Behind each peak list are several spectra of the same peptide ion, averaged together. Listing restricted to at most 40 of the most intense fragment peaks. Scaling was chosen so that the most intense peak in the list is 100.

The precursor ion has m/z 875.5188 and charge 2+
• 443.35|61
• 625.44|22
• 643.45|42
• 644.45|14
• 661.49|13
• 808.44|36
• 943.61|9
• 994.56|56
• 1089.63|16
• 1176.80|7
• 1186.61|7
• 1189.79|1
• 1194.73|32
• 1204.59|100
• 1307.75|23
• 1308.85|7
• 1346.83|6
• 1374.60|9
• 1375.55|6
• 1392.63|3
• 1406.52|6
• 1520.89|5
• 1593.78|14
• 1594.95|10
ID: [TMT6plex]-NVLSLWFDGLK[TMT6plex] 0.99
Molecular formula: C78[13C]8H134N16[15N]2O20
Monoisotopic mass: 1749.0231 Da
Share of listed intensity explained: 89%
Bonds covered: 8 of 10
Annotated peaks:
• 443.35|61 b2
• 625.44|22 b4-H2O
• 643.45|42 b4
• 644.45|14 b4 isotope
• 661.49|13 y4
• 808.44|36 y5
• 943.61|9 none
• 994.56|56 y6
• 1089.63|16 b7
• 1176.80|7 none
• 1186.61|7 b8-H2O
• 1189.79|1 none
• 1194.73|32 y8
• 1204.59|100 b8
• 1307.75|23 y9
• 1308.85|7 y9 isotope
• 1346.83|6 a10
• 1374.60|9 b10
• 1375.55|6 b10 isotope
• 1392.63|3 none
• 1406.52|6 none
• 1520.89|5 none
• 1593.78|14 none
• 1594.95|10 none

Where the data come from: The sample was sourced from Zea mays. The technique used to fragment the peptides was CID. Expect fragment mass errors of up to 0.5 m/z.